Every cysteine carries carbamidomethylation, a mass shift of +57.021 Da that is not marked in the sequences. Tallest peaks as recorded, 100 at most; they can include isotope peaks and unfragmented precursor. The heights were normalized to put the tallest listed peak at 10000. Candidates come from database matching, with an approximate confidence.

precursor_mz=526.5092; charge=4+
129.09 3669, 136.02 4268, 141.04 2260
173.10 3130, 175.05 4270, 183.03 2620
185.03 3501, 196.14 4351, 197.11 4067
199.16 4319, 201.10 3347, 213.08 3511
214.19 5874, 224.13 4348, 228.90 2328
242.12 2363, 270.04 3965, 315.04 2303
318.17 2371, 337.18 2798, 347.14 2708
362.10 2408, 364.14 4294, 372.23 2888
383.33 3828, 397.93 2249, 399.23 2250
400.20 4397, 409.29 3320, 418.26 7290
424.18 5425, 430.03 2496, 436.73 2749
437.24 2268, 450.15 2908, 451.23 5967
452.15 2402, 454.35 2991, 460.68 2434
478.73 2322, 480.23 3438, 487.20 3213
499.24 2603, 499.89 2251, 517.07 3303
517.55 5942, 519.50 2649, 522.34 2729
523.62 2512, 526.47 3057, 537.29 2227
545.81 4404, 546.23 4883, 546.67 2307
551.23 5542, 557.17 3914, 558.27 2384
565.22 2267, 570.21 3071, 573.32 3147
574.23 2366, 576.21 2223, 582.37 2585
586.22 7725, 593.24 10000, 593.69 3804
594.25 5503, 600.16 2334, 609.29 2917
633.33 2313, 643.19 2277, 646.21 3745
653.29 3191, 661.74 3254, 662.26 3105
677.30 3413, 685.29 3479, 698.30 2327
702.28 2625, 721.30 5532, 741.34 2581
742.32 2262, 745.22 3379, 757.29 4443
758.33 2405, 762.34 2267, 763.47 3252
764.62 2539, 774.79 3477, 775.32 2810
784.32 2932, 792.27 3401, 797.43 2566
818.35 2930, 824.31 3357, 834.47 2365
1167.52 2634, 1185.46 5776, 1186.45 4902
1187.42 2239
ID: QLLLSPEHPDTDGNSHQSK
Posterior probability: 0.99
Precursor error: +2.3 ppm | Backbone bonds with an ion: 12 of 18 | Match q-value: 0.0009 | Precursor neutral mass: 2102.008 Da | Residues the ladder does not order: Q1-L2, P6-E7, P9-D10, Q17-K19
Annotation:
m/z 362.10: y3
m/z 499.24: y4
m/z 586.22: y5
m/z 757.29: y7
m/z 436.73: y8++
m/z 487.20: y9++
m/z 1185.46: y11
m/z 593.24: y11++
m/z 661.74: y12++
m/z 774.79: y14++
m/z 517.07: y14+++
m/z 818.35: y15++
m/z 242.12: b2
m/z 702.28: b13++
m/z 129.09: y1-H2O
m/z 337.18: b3-H2O
m/z 537.29: b5-H2O
m/z 214.19: a2
m/z 522.34: precursor-H2O++++
m/z 758.33: y7 13C
m/z 1186.45: y11 13C

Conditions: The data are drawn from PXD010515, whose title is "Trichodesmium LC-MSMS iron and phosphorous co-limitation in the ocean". Taxon: Trichodesmium erythraeum IMS101. Proteins extracted, embedded in polyacrylamide tube gel, reduced, alkylated, trypsin digested, peptides extracted; label-free LC-MS/MS on Orbitrap Fusion. Conditions of this sample: strain: IMS101. The peptides result from digestion with trypsin. Instrument | Orbitrap Fusion. Fragment tolerance: 0.5 m/z.